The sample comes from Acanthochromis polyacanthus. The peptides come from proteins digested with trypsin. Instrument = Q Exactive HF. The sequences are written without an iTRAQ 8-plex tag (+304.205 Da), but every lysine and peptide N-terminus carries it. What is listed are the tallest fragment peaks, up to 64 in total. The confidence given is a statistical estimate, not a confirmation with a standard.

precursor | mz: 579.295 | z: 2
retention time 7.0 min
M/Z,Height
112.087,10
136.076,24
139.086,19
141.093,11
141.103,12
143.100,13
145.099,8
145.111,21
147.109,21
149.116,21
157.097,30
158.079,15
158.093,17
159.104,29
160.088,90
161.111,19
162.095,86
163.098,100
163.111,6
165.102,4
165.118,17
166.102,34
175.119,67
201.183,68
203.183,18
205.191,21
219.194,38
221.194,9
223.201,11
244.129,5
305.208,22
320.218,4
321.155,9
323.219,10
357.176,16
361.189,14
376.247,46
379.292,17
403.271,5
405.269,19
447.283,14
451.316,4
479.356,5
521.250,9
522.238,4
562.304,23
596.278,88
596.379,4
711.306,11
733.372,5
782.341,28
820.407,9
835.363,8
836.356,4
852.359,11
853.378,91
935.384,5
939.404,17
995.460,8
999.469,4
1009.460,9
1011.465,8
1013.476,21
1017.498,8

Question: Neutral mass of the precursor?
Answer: Applying (m/z − 1.00728) × 2 yields 1156.575 Da.

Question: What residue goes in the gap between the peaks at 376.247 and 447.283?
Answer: A difference of 71.036 is observed; it matches alanine (A), residue mass 71.037.

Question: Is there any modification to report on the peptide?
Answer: No, nothing to report.

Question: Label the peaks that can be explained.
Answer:
596.278,y5
175.119,y1
376.247,b1
782.341,y7
136.076,immonium Y
562.304,b3
158.093,y1-NH3
447.283,b2
711.306,y6
112.087,immonium R-NH3
521.250,y4-H2O
820.407,b6
321.155,y2-NH3
733.372,b5
522.238,y4-NH3

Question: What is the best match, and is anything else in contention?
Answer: AADGNSYR, probability 99%

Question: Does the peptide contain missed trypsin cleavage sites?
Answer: Count: 0.